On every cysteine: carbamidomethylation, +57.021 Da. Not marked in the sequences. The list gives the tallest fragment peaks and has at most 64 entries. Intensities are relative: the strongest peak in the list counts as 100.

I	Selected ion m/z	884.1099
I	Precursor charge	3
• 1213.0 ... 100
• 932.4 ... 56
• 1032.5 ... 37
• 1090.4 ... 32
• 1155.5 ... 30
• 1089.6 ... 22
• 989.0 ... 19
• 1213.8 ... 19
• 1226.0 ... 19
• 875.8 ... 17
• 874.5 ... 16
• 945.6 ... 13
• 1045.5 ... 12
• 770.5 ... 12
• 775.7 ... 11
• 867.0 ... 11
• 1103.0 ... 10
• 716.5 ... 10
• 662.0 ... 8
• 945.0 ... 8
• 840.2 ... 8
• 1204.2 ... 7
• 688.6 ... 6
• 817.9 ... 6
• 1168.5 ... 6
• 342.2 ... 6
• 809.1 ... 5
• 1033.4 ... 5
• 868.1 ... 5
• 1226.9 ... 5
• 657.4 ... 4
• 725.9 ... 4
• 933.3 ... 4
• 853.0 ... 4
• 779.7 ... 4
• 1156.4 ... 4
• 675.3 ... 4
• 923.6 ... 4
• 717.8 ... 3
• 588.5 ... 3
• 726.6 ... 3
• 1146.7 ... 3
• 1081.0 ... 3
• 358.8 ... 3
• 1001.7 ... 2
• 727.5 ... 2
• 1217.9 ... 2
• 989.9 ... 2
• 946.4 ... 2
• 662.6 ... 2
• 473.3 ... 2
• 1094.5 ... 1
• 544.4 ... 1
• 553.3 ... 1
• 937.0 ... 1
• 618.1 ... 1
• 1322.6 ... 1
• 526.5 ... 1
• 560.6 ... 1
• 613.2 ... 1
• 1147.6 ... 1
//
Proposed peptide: (+26)-SLDMDSIIAEVKAQYEDIANRSR (prob. 0.85)
Calculated mass: 2649.3068 Da | Error: +0.4 ppm | Matched intensity: 59% | Bonds covered: 12 of 22 | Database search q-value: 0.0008 | Protein: Keratin, type II cytoskeletal 8 (KRT8, P05787) | Precursor neutral mass: 2649.308 Da | Order not fixed by the main ion series: S1-L2, A13-D17, I18-R23
Ions assigned: 716.5 = y6; 358.8 = y6++; 1322.6 = y11; 662.0 = y11++; 725.9 = y12++; 775.7 = y13++; 840.2 = y14++; 875.8 = y15++; 932.4 = y16++; 989.0 = y17++; 1032.5 = y18++; 1089.6 = y19++; 1155.5 = y20++; 1213.0 = y21++; 342.2 = b3; 675.3 = b6; 770.5 = y20+++ or b7-H2O

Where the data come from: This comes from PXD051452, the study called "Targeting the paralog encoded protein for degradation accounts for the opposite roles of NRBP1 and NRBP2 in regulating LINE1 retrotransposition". Source organism: Homo sapiens. Sample details: strain: MCF-7; material: cells; extract: immunoprecipitate, in-gel trypsin digest. The digestion used trypsin. Fragment m/z values are accurate only to about 0.5.